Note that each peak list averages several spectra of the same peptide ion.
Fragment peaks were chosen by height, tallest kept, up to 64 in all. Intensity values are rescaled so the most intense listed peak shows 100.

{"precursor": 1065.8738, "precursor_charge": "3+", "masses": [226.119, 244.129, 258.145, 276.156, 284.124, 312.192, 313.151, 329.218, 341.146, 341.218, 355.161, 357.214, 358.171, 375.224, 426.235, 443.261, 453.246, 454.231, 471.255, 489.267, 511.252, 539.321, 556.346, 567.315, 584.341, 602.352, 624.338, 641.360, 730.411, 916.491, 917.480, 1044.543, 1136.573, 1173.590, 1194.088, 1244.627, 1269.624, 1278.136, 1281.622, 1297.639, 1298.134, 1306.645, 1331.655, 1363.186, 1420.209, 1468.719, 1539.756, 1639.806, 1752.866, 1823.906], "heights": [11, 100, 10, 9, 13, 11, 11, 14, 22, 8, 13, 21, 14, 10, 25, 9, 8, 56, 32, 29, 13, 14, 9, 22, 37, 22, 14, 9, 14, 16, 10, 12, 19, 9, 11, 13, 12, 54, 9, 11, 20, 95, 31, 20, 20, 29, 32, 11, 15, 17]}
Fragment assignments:
276.156 → y2
375.224 → y3
489.267 → y4
602.352 → y5
730.411 → y6
916.491 → y7
1044.543 → y8
1173.590 → y9
1244.627 → y10
1331.655 → y11
1468.719 → y12
1539.756 → y13
1752.866 → y15
1823.906 → y16
1136.573 → y20^2+
1194.088 → y21^2+
1278.136 → y23^2+
1306.645 → y24^2+
1363.186 → y25^2+
1420.209 → y26^2+
244.129 → b3
357.214 → b4
471.255 → b5
584.341 → b6
641.360 → b7
1297.639 → b25^2+
258.145 → y2-H2O
1269.624 → y23-NH3^2+
1298.134 → y24-NH3^2+
226.119 → b3-H2O
453.246 → b5-H2O
454.231 → b5-NH3
567.315 → b6-NH3
624.338 → b7-NH3
329.218 → a4
443.261 → a5
556.346 → a6
284.124 → internal PAD
341.146 → internal GPAD
341.218 → internal INL
917.480 → y7 isotope
Best hit: SGVINLGPADSTFLANVAHSAEQWQLNVEK, probability 99%
Calculated monoisotopic mass: 3194.5996 Da
Source protein: N-methyl-L-tryptophan oxidase (solA, P40874)
Organism: Escherichia coli
Order taken from the database: S1-V3, P8-A9, S11-L14, N16-V17, E29-K30

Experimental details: This sample is of Escherichia coli origin. How were the ions fragmented? By HCD.